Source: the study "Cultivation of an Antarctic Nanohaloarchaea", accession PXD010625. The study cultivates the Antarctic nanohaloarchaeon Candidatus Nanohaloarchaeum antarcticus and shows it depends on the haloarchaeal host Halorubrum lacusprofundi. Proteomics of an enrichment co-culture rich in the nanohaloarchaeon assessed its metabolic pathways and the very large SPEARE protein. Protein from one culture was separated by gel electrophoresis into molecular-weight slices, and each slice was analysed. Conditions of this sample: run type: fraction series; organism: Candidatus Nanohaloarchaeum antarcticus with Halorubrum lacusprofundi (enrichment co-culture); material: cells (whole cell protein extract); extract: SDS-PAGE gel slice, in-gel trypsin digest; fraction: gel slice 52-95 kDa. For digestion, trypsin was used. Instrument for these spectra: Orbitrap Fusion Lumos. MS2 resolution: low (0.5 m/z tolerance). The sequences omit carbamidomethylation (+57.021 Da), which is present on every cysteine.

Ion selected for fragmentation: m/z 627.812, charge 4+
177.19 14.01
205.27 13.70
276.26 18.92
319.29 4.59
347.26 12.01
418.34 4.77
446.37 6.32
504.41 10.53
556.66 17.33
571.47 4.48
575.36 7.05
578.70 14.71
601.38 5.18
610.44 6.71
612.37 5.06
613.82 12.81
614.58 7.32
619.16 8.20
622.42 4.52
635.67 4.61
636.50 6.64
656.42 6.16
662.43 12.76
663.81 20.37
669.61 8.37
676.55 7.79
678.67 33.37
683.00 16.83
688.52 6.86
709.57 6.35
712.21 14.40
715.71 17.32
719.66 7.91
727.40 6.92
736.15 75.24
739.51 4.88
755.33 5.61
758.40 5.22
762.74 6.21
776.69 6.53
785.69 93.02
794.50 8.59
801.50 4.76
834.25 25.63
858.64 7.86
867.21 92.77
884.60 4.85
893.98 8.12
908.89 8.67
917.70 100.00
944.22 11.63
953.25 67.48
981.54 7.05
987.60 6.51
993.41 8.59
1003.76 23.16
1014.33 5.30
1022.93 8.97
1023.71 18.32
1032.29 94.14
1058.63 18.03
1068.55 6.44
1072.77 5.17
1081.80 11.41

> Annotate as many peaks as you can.
636.50 = y5, 613.82 = y10²⁺, 678.67 = y11²⁺, 736.15 = y12²⁺, 785.69 = y13²⁺, 867.21 = y14²⁺, 917.70 = y15²⁺, 953.25 = y16²⁺, 1003.76 = y17²⁺, 1032.29 = y18²⁺, 1081.80 = y19²⁺, 205.27 = b2, 276.26 = b3, 347.26 = b4, 446.37 = b5, 794.50 = b16²⁺, 944.22 = y16-H2O²⁺, 758.40 = b9-H2O, 177.19 = a2, 578.70 = y14³⁺ or y9²⁺, 669.61 = y17³⁺ or y11-H2O²⁺

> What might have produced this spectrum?
GFAAVGTATYVDEAFSREPIHNR (confidence 99%)

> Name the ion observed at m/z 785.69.
m/z 785.69: y13²⁺, the last 13 residues (VDEAFSREPIHNR), charge 2+.

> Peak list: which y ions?
y5, y10, y11, y12, y13, y14, y15, y16, y17, y18 and y19.